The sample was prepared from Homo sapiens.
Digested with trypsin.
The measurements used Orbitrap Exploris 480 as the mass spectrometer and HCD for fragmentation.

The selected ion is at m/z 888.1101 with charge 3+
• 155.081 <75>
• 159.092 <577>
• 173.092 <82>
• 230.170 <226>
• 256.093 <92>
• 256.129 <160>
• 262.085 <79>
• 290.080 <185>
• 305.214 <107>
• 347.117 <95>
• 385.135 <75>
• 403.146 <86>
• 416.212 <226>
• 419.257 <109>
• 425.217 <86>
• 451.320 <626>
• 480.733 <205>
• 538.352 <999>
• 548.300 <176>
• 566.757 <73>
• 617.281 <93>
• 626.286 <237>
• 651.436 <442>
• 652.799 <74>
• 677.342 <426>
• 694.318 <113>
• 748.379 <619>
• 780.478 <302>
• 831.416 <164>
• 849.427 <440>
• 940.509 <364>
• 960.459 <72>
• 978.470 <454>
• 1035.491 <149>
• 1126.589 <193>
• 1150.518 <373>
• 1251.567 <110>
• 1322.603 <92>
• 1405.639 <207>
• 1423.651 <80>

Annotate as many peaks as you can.
451.32  y1
538.35  y2
651.44  y3
780.48  y4
940.51  y5
1126.59  y6
419.26  b1
548.30  b2
677.34  b3
748.38  b4
849.43  b5
978.47  b6
1035.49  b7
1150.52  b8
1251.57  b9
1322.60  b10
1423.65  b11
831.42  b5-H2O
960.46  b6-H2O
1405.64  b11-H2O
155.08  AT-H2O internal
173.09  AT internal
262.09  C(+57.02)E-CO internal
290.08  C(+57.02)E internal
347.12  WC(+57.02) internal
403.15  TEGD internal
159.09  Imm-W
305.21  intact tag

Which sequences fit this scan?
(+304.21)-NEEATEGDTATLWC(+57.02)ELSK(+304.21) [99%]